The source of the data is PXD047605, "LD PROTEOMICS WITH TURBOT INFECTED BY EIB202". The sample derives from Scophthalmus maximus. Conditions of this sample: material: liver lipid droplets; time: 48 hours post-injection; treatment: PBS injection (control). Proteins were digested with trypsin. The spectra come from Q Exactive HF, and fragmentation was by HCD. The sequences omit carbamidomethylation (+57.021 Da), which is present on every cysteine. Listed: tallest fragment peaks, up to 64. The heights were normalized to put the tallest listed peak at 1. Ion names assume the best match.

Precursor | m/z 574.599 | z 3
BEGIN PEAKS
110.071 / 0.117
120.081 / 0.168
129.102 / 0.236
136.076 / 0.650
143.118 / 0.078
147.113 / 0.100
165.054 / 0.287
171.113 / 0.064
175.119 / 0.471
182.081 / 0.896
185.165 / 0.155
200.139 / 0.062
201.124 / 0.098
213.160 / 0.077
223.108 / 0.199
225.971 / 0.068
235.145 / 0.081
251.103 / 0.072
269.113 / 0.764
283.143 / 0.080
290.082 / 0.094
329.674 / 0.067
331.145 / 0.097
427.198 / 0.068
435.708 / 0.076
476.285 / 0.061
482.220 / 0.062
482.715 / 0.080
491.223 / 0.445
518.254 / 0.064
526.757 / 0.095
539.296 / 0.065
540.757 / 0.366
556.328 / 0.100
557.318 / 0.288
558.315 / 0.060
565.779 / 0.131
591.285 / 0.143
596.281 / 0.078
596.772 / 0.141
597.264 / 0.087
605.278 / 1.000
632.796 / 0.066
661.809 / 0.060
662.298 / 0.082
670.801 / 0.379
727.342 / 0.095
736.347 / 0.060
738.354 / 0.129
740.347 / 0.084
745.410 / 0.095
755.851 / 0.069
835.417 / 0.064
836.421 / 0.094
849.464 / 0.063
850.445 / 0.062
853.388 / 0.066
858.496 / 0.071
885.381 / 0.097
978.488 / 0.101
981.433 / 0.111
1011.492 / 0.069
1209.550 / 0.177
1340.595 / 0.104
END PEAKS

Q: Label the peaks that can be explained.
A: 182.08 -> y1 +Y, 269.11 -> y2 +S, 738.35 -> b6, 853.39 -> b7 +D, 427.20 -> b7²⁺, 981.43 -> b8 +Q, 491.22 -> b8²⁺, 540.76 -> b9²⁺ +V, 1209.55 -> b10 +E, 605.28 -> b10²⁺, 1340.60 -> b11 +M, 670.80 -> b11²⁺, 727.34 -> b12²⁺ +I, 251.10 -> y2-H2O, 120.08 -> b2-H2O²⁺, 482.22 -> b8-H2O²⁺, 482.72 -> b8-NH3²⁺, 596.77 -> b10-NH3²⁺, 201.12 -> int IS, 110.07 -> immonium H, 136.08 -> immonium Y

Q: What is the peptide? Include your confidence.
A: KQHNTEDQVEMISY - high, 99%

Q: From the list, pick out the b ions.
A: b6, b7, b8, b9, b10, b11 and b12.

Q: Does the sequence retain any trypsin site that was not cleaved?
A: 1: after K1.

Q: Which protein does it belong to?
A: Putative monoacylglycerol lipase ABHD12-like (SMAX5B_009088, A0A2U9CHQ8), residues 317 to 330 (not unique: other genes encoding it, 2).

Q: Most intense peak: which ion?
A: Ion b10²⁺ is the peak at m/z 605.278: the first 10 residues (KQHNTEDQVE), charge 2+.